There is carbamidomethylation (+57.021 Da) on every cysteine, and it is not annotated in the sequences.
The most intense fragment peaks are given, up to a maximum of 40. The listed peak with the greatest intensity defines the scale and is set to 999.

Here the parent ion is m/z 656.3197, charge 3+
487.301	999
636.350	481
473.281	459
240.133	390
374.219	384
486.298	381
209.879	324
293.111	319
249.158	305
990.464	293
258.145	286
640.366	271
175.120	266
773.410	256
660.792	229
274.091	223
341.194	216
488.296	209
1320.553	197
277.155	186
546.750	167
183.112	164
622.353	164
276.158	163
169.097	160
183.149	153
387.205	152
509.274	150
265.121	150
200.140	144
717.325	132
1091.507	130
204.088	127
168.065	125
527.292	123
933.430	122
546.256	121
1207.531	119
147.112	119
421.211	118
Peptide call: KEYILNDTGCHYVGAAR (near certain)
Modifications: only the fixed ones | Calculated mass: 1965.9367 Da | Share of listed intensity explained: 51% | Backbone bonds with an ion: 12 of 16 | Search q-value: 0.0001 | Organism: Homo sapiens | Neutral mass: 1965.937 Da | Order taken from the database: K1-E2, N6-D7, G14-A16
Ions assigned:
175.120: y1
240.133: b2-H2O
249.158: int YI-CO
258.145: b2
277.155: int YI
293.111: int EY
374.219: y4
387.205: y7^2+
421.211: b3
473.281: y5
546.256: y10^2+
636.350: y6
660.792: y12^2+
717.325: y13^2+
773.410: y7
933.430: y8
990.464: y9
1091.507: y10
1320.553: y12

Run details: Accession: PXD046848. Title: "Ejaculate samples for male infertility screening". Sample organism: Homo sapiens. The sample: material: seminal plasma; clinical group: healthy normozoospermic fertile. Enzyme used for proteolysis: trypsin. For these measurements the instrument was Q Exactive HF.